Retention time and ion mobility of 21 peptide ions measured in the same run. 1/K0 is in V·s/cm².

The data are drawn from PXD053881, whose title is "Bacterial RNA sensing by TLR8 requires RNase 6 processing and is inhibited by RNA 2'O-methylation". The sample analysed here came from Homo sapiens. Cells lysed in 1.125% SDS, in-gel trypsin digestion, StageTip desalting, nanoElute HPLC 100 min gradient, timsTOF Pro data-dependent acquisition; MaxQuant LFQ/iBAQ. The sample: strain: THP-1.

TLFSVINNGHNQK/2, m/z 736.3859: 35.2 min, 1/K0 1.071
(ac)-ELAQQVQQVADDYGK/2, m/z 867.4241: 69.2 min, 1/K0 1.098
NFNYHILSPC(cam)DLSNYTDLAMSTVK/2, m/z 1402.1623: 86.0 min, 1/K0 1.419
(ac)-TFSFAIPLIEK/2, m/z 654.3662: 91.0 min, 1/K0 0.954
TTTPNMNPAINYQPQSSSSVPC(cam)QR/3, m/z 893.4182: 48.3 min, 1/K0 0.976
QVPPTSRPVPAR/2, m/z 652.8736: 20.8 min, 1/K0 0.994
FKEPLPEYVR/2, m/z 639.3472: 38.0 min, 1/K0 0.934
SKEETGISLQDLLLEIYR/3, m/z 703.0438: 89.2 min, 1/K0 0.886
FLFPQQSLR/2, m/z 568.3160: 58.8 min, 1/K0 0.900
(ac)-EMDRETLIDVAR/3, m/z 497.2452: 55.1 min, 1/K0 0.776
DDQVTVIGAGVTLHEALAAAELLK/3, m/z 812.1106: 91.7 min, 1/K0 0.964
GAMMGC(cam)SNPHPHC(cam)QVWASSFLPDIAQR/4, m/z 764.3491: 70.0 min, 1/K0 1.020
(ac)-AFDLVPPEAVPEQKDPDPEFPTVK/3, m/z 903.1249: 80.7 min, 1/K0 0.992
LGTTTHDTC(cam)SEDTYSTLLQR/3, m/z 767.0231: 45.2 min, 1/K0 0.911
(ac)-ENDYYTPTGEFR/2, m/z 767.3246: 50.8 min, 1/K0 0.992
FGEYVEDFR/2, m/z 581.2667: 51.3 min, 1/K0 0.899
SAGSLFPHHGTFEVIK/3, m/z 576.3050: 47.4 min, 1/K0 0.899
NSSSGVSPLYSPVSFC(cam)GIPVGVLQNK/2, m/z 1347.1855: 85.9 min, 1/K0 1.341
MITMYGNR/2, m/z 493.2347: 25.2 min, 1/K0 0.848
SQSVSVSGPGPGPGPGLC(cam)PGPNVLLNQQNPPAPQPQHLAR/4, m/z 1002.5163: 68.2 min, 1/K0 0.948
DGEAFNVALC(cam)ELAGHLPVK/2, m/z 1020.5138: 87.1 min, 1/K0 1.262